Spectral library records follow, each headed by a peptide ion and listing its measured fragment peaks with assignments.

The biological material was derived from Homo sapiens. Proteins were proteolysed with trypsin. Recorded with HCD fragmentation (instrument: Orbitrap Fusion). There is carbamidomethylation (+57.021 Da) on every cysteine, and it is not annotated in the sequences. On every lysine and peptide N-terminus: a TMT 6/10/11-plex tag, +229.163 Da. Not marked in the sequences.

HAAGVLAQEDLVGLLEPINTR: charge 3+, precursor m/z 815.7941
173.460 | 35
175.119 | 7 [y1]
200.103 | 8 [internal AQ]
230.170 | 16 [intact tag]
248.180 | 7
333.199 | 15 [b5++]
373.135 | 10 [internal QED]
376.276 | 14
389.742 | 20 [b6++]
425.261 | 12 [b7++]
433.774 | 9
444.173 | 12 [internal AQED]
489.290 | 16 [b8++]
509.303 | 8 [b3]
553.811 | 13 [b9++]
557.255 | 6
566.326 | 13 [b4]
583.321 | 8 [y5-NH3]
600.347 | 62 [y5]
602.813 | 9 [b10-NH3++]
610.825 | 7
611.325 | 98 [b10++]
665.394 | 49 [b5]
667.867 | 20 [b11++]
699.417 | 7
711.382 | 6 [y6-H2O]
713.478 | 12
717.405 | 7 [b12++]
729.389 | 31 [y6]
731.759 | 6
745.914 | 7 [b13++]
778.479 | 41 [b6]
842.475 | 39 [y7]
849.516 | 35 [b7]
955.561 | 15 [y8]
977.576 | 9 [b8]
1012.579 | 100 [y9]
1111.647 | 30 [y10]
1221.642 | 16 [b10]
1339.752 | 9 [y12]
Probability correct: 99%

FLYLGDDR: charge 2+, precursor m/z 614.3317
110.071 | 10
120.081 | 7 [imm. F]
133.043 | 6
136.076 | 6 [imm. Y]
158.092 | 6 [y1-NH3]
173.457 | 15
175.119 | 51 [y1]
230.170 | 37 [intact tag]
248.181 | 7
273.119 | 9 [y2-NH3]
290.146 | 100 [y2]
343.254 | 5
349.244 | 10 [a1]
376.276 | 19
377.238 | 24 [b1]
473.328 | 20
477.323 | 7
490.323 | 24 [b2]
491.333 | 6
553.391 | 8
608.345 | 6
610.376 | 5
619.362 | 6
624.359 | 5
653.387 | 30 [b3]
683.393 | 5
684.437 | 5
738.344 | 10 [y6]
766.470 | 15 [b4]
813.475 | 7
823.494 | 6 [b5]
851.426 | 13 [y7]
925.518 | 6
938.519 | 60 [b6]
973.503 | 6
998.495 | 8
1004.508 | 6
1053.545 | 17 [b7]
1069.532 | 10
1070.530 | 52
Probability correct: 99%